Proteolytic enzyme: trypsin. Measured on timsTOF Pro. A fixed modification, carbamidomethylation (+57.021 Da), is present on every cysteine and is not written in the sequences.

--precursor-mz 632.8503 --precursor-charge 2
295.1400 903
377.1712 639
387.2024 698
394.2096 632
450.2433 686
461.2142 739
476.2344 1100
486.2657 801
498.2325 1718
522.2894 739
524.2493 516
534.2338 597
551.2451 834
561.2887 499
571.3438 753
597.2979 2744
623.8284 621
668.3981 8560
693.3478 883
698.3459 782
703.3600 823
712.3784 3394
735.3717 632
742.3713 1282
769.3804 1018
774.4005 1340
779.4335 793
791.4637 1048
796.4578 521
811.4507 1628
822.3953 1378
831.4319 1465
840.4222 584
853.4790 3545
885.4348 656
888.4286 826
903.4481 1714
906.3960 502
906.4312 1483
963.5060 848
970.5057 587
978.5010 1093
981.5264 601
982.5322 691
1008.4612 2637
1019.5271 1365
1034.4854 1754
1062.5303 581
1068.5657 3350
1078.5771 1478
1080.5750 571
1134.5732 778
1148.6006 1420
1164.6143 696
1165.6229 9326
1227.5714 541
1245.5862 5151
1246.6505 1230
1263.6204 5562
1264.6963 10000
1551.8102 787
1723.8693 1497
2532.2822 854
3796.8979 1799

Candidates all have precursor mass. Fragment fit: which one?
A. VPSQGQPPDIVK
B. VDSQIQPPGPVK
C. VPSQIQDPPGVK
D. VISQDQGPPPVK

VPSQGQPPDIVK, labeled A. The counts of b and y ions that match are 10 for A, 2 for B, 5 for C and 2 for D.

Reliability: near certain
Fragment matches: [(1264.6963, "p"), (1165.6229, "y11"), (668.3981, "y6"), (853.4790, "y8"), (1068.5657, "y10"), (597.2979, "b6"), (498.2325, "int. PSQGQ"), (906.4312, "b9"), (1148.6006, "y11-NH3"), (1019.5271, "b10"), (888.4286, "b9-H2O"), (779.4335, "y7-NH3"), (571.3438, "y5"), (522.2894, "int. PPDIV"), (982.5322, "y9 isotope"), (394.2096, "b4-H2O"), (981.5264, "y9"), (796.4578, "y7")]